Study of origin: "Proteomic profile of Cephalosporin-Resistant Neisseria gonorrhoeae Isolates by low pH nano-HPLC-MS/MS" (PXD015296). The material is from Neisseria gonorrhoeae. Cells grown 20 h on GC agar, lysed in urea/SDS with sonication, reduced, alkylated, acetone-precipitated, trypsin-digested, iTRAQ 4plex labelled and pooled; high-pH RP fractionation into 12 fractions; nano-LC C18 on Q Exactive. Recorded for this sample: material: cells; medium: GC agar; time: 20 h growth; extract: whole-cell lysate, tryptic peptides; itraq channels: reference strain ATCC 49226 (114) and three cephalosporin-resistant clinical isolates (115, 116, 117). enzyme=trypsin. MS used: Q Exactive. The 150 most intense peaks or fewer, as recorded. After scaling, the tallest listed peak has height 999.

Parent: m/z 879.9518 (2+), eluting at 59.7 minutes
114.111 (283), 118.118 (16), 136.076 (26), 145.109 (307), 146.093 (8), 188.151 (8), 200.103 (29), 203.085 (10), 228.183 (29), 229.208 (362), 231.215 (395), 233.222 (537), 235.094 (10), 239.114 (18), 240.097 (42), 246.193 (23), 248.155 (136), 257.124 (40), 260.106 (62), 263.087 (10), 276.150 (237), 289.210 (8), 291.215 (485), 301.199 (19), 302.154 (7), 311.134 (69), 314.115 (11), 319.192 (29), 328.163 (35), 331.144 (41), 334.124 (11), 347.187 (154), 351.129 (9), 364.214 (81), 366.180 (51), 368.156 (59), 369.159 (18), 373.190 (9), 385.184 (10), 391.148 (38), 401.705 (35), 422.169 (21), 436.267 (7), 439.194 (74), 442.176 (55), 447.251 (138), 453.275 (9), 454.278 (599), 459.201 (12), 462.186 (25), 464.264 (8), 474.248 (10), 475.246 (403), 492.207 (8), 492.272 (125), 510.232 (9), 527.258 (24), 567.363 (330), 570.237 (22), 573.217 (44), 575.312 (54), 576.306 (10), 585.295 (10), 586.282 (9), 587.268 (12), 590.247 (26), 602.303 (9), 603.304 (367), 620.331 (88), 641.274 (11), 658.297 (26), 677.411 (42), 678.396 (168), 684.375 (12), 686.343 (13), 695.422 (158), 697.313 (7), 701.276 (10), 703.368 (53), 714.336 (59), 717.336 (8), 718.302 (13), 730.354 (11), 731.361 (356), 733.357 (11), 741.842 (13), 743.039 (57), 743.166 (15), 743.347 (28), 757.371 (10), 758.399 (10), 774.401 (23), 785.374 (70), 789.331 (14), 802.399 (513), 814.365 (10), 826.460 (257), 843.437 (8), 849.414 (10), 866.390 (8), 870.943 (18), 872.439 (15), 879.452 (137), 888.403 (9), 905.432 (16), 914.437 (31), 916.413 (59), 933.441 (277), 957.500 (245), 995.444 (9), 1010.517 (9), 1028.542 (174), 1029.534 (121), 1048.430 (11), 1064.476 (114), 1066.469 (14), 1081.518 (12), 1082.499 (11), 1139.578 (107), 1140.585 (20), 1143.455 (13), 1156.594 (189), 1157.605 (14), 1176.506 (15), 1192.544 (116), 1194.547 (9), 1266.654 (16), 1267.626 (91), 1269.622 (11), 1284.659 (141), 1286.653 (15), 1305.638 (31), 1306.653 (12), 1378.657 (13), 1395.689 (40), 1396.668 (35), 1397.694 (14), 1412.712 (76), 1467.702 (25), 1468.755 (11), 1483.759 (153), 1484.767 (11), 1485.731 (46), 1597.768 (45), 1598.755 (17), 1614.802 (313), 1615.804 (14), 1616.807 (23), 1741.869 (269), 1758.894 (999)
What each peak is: 291.215 y1; 454.278 y2; 567.363 y3; 695.422 y4; 826.460 y5; 957.500 y6; 1028.542 y7; 1156.594 y8; 1284.659 y9; 1412.712 y10; 1483.759 y11; 276.150 b1; 347.187 b2; 475.246 b3; 603.304 b4; 731.361 b5; 802.399 b6; 933.441 b7; 1064.476 b8; 1192.544 b9; 436.267 y2-H2O; 677.411 y4-H2O; 678.396 y4-NH3; 1139.578 y8-NH3; 1267.626 y9-NH3; 1395.689 y10-NH3; 585.295 b4-H2O; 586.282 b4-NH3; 714.336 b5-NH3; 785.374 b6-NH3; 916.413 b7-NH3; 248.155 a1; 319.192 a2; 447.251 a3; 575.312 a4; 703.368 a5; 774.401 a6; 870.943 parent-H2O++; 1758.894 parent; 200.103 AQ internal; 203.085 AM internal; 235.094 MM-CO internal; 257.124 QQ internal; 260.106 MQ internal; 263.087 MM internal; 328.163 AQQ internal; 331.144 QAM internal; 334.124 AMM internal; 373.190 MQL internal; 385.184 QQQ internal; 391.148 MMQ internal; 459.201 QQAM internal; 462.186 QAMM internal; 136.076 Imm-Y; 145.109 cleaved tag; 114.111 reporter ion; 1140.585 y8-NH3 isotope; 1157.605 y8 isotope; 1484.767 y11 isotope
Rank 1: [+144.1021]-MAQQQAMMQLYK[+144.1021]
Confidence in the match: 99%
Runners-up: none
Modified residues: an iTRAQ 4-plex tag on the N-terminus and an iTRAQ 4-plex tag on K12 | Formula: C70[13C]6H127N19[15N]2O20S3 | Monoisotopic mass: 1757.8870 Da | Error: +1.1 ppm | Intensity explained: 68% | Bond coverage: 11 of 11 | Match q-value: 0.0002 | Source protein: Membrane protein insertase YidC (yidC, Q5F4W6) | Protein positions: 402-413 | Species: Neisseria gonorrhoeae